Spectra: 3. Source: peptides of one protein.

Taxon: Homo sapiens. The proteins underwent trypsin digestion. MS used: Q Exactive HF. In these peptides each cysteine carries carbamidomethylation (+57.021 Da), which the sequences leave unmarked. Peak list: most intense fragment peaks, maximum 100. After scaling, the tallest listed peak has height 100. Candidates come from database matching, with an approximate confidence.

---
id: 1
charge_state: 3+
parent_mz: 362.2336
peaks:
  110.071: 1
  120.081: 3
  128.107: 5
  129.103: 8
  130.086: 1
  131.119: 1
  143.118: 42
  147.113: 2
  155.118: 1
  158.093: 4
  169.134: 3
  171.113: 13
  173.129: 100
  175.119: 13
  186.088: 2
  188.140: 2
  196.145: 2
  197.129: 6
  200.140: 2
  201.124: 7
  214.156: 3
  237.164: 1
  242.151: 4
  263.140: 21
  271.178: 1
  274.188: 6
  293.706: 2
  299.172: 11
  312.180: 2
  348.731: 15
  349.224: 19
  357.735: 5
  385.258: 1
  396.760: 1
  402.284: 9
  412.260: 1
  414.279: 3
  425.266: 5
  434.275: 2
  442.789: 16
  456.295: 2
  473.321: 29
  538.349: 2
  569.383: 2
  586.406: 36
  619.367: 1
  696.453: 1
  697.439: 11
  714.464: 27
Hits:
1. SLGLQLAKVR, 0.99
Fragment annotation:
mz,ion
143.118,internal LG-CO
158.093,y1-NH3
171.113,internal LG
173.129,a2
175.119,y1
200.140,internal AK
201.124,b2
214.156,internal LQ-CO
237.164,y4++
242.151,internal LQ
274.188,y2
293.706,y5++
299.172,internal GLQ
349.224,y6-NH3++
357.735,y6++
385.258,y3-NH3
402.284,y3
414.279,y7++
434.275,y8-NH3++
442.789,y8++
456.295,y4-NH3
473.321,y4
569.383,y5-NH3
586.406,y5
697.439,y6-NH3
714.464,y6

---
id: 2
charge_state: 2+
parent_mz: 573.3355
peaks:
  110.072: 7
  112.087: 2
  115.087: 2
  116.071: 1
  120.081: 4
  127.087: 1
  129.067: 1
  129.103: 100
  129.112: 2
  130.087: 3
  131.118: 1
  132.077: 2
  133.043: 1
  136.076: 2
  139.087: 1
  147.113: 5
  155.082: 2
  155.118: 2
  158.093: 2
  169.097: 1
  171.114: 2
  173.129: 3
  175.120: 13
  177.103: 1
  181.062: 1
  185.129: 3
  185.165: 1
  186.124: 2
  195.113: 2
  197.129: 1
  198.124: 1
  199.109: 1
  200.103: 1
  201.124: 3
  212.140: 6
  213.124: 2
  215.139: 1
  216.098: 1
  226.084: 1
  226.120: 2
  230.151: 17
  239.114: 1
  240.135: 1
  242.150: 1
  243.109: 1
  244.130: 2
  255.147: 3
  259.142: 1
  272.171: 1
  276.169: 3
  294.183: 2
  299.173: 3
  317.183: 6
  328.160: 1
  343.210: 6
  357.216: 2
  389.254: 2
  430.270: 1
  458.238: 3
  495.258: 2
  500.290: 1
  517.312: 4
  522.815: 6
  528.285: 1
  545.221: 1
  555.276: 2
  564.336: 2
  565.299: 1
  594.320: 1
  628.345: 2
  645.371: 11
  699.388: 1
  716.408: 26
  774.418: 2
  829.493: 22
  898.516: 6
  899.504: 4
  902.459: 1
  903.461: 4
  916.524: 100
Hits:
1. TKSLAQQLTR, 0.99
Fragment annotation:
mz,ion
112.087,imm. R-NH3
158.093,y1-NH3
173.129,internal SL-CO
175.120,y1
185.129,internal LA
197.129,internal LT-H2O
200.103,internal AQ
201.124,internal SL
212.140,b2-H2O
213.124,b2-NH3
215.139,internal LT
230.151,b2
242.150,b5-H2O++
259.142,y2-NH3
276.169,y2
299.173,b3-H2O
317.183,b3
328.160,internal AQQ
389.254,y3
430.270,b4
500.290,y4-NH3
517.312,y4
522.815,y9++
564.336,prec-H2O++
628.345,y5-NH3
645.371,y5
699.388,y6-NH3
716.408,y6
829.493,y7
898.516,y8-H2O
899.504,y8-NH3
916.524,y8

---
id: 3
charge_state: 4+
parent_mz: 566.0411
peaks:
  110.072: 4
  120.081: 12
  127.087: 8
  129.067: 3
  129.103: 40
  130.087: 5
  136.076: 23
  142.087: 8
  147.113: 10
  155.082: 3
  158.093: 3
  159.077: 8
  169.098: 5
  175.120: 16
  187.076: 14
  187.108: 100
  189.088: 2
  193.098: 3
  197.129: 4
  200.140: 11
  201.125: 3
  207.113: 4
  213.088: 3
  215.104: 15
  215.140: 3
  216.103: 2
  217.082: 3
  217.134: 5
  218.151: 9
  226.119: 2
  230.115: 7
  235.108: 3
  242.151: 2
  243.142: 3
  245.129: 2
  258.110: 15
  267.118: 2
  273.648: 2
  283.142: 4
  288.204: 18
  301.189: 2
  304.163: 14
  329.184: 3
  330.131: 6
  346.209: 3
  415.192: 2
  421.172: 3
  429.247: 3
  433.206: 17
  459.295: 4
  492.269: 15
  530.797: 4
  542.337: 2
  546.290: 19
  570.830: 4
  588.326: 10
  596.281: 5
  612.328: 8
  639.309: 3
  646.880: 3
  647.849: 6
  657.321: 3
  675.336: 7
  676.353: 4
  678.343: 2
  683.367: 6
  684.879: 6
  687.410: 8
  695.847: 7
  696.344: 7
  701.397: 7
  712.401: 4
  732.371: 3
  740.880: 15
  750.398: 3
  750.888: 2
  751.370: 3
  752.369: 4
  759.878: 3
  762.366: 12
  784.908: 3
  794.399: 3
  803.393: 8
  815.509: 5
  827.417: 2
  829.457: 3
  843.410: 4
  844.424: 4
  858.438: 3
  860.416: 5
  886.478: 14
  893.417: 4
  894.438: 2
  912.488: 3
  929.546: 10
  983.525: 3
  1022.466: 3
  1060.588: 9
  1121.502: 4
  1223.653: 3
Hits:
1. AKTQINSQLRPMMSELEER, 0.99
Fragment annotation:
mz,ion
158.093,y1-NH3
175.120,y1
200.140,b2
273.648,y4++
301.189,b3
304.163,y2
329.184,internal SQL
415.192,y3-H2O
429.247,b4
433.206,y3
542.337,b5
546.290,y4
570.830,b10++
639.309,y10++
657.321,y5-H2O
675.336,y5
684.879,b12++
695.847,y11++
696.344,b18+++
750.398,b13++
751.370,y12-NH3++
759.878,y12++
762.366,y6
784.908,b14-H2O++
803.393,y13++
858.438,b15++
860.416,y14++
1121.502,y9

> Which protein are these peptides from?
Laminin subunit gamma-2 (LAMC2, Q13753).

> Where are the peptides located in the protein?
SLGLQLAKVR (676-685), TKSLAQQLTR (823-832), AKTQINSQLRPMMSELEER (1130-1148).

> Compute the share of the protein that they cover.
39 of 1193 amino acid residues (3%).